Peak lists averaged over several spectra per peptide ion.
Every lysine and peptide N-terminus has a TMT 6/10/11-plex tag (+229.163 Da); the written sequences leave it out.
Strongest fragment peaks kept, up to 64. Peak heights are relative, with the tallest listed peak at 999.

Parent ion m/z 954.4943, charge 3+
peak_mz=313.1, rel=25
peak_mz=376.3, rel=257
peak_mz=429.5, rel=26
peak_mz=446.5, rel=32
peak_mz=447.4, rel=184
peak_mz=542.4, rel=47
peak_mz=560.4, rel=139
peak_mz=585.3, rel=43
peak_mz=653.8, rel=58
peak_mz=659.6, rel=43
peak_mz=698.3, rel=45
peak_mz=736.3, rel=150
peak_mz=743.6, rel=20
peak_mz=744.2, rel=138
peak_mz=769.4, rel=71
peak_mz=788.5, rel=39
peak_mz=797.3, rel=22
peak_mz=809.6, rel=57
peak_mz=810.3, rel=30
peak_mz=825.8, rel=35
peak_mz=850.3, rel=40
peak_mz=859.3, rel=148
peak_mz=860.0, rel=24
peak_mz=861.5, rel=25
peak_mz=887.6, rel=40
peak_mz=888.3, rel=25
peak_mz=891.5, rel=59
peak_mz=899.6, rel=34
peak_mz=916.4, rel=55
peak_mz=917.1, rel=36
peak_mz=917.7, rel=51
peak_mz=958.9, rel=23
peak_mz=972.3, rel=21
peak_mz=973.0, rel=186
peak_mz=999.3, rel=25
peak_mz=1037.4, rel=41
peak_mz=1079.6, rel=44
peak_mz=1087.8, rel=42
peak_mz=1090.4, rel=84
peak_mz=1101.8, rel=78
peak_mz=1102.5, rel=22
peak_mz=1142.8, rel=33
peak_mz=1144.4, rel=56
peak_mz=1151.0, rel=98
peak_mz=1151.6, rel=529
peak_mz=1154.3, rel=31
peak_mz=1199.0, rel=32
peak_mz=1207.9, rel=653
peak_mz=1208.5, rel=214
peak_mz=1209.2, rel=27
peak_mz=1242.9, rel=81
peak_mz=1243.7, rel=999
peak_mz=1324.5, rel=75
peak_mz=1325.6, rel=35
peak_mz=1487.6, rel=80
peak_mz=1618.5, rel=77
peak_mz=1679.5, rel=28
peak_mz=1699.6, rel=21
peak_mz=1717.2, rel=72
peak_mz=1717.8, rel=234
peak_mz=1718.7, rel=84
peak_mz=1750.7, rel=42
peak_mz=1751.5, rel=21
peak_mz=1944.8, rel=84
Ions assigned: y10 or b20²⁺ 1243.7, b19²⁺ 1207.9, b18²⁺ 1151.6, y1 376.3, b12 1717.8, b15²⁺ 973.0, y2 447.4, b4 736.3, b12²⁺ 859.3, y3 560.4, b10²⁺ 744.2, b15 1944.8, b7 1090.4, b12 iso1 1718.7, b10 1487.6, b11 1618.5, b9 1324.5, y12²⁺ 769.4, y9 1144.4, b14²⁺ 916.4, y3-H2O 542.4, b16²⁺ 1037.4, b12-H2O²⁺ 850.3, y5 788.5, b9 iso1 1325.6, y6-H2O 899.6, b19-H2O²⁺ 1199.0, b12-H2O 1699.6
Likeliest peptide: YDDLPEQSFYMVGGIEEVIAK (almost certain)
Modifications: only the fixed ones; Formula: C125[13C]8H203N25[15N]2O40S; Calculated mass: 2860.4610 Da; Protein's organism: Zea mays; Residues whose order the peaks leave open: Y1-L4, P5-Q7, S8-F9, E17-V18

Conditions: Material from Zea mays was analysed. Fragmentation: CID. MS2 resolution: low (0.5 m/z tolerance).